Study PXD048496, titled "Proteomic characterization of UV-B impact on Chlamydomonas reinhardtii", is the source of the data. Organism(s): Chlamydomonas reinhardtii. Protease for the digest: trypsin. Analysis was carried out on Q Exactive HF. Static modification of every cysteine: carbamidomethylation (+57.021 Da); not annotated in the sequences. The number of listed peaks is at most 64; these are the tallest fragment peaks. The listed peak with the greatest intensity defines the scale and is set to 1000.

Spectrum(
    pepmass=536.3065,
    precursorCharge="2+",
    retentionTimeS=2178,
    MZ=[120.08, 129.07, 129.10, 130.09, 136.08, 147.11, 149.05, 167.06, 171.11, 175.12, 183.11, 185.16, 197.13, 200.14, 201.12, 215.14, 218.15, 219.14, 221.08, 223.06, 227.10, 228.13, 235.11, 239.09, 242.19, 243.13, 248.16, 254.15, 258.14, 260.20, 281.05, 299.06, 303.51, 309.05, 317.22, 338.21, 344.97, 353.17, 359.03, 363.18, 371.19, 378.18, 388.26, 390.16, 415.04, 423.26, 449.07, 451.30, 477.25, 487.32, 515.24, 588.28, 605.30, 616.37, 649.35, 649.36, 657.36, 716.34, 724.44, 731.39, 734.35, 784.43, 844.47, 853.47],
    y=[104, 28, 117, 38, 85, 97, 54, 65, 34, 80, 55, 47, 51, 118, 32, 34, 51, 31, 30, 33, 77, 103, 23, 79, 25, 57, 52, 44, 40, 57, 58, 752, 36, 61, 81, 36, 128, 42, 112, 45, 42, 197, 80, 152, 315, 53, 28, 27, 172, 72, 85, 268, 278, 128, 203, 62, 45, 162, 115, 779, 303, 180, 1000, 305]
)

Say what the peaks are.
147.11 y1 +K
260.20 y2 +L
317.22 y3 +G
388.26 y4 +A
487.32 y5 +V
616.37 y6 +E
731.39 y7 +D
844.47 y8 +L
129.07 b2 +GA
228.13 b3 +V
129.10 y1-H2O
130.09 y1-NH3
242.19 y2-H2O
200.14 a3

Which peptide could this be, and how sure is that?
GAVLDEVAGLK
Match confidence: 99%

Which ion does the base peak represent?
Peak m/z 844.47 -> y8: the last 8 residues (LDEVAGLK), charge 1+.

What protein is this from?
SF-assemblin (Q39618), residues 229 to 239.

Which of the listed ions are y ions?
y1, y2, y3, y4, y5, y6, y7 and y8.